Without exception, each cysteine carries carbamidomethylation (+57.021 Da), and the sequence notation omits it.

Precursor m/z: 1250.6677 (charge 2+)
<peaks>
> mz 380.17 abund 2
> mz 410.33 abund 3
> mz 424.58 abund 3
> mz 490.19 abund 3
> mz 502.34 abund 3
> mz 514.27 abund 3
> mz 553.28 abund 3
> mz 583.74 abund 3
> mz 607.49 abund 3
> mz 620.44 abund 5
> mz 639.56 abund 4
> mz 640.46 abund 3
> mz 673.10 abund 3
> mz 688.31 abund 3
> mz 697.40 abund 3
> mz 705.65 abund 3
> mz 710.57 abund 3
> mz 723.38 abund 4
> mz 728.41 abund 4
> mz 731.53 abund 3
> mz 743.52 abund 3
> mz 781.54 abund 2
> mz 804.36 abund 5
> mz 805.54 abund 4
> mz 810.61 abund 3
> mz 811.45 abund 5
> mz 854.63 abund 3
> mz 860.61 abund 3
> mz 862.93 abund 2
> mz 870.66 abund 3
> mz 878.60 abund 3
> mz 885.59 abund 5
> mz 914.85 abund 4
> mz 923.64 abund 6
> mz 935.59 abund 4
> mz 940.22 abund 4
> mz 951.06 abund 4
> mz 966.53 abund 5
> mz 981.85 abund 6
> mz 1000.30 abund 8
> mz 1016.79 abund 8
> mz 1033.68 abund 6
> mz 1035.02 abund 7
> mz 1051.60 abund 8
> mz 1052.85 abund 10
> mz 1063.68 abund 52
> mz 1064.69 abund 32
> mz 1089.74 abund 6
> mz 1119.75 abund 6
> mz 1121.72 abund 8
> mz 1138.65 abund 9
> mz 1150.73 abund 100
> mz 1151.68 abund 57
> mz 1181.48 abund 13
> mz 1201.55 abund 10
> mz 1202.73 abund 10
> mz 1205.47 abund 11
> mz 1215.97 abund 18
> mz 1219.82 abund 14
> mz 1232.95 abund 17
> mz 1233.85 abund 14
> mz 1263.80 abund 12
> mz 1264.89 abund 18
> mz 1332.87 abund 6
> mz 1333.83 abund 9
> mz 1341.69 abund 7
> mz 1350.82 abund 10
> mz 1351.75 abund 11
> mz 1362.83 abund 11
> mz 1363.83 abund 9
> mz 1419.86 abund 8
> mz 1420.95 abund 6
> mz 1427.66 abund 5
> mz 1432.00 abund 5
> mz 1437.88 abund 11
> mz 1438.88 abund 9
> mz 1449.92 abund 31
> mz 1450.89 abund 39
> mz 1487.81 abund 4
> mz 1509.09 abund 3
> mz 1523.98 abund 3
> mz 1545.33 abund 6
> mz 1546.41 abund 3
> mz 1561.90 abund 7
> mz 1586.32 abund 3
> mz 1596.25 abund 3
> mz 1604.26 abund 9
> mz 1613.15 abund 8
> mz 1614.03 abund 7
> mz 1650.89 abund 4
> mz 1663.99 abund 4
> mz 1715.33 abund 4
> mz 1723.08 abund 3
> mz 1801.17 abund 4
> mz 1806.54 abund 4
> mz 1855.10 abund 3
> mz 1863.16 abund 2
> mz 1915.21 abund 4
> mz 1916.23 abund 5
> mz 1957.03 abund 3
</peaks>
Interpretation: VLMLENSTYSVISPEGAAALLWK[Label:13C(6)15N(2)] [secure, 99%]
PTMs: a heavy SILAC label on K23
Molecular formula: C108[13C]6H182N24[15N]2O34S
Precursor error: +1.4 ppm
Matched intensity: 54%
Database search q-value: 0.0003
Species: Staphylococcus aureus
Order not fixed by the main ion series: L2-E5, S7-T8, G16-K23
Peak annotations: y11 1150.73, y11 13C 1151.68, y10 1063.68, y10 13C 1064.69, y14 1449.92, b11-H2O 1219.82, y12 1263.80, y13 1362.83, b13 1437.88, y22²⁺ 1201.55, b12 1350.82, b10 1138.65, b12-NH3 1333.83, y13 13C 1363.83, b13 13C 1438.88, y15 1613.15, b9 1051.60, b10-NH3 1121.72, b13-H2O 1419.86, y15 13C 1614.03, b13-H2O 13C 1420.95, b12-H2O 1332.87, b9-H2O 1033.68, y5-H2O 620.44, y9 966.53, y18 13C 1916.23, y18 1915.21, y17 1801.17, b15 1663.99, a8 860.61, b8-H2O 870.66

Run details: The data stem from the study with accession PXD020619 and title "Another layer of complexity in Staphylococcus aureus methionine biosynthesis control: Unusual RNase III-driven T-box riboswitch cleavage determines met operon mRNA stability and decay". Sample species: Staphylococcus aureus subsp. aureus str. Newman. For digestion, trypsin was used. Fragment m/z values are accurate only to about 0.5.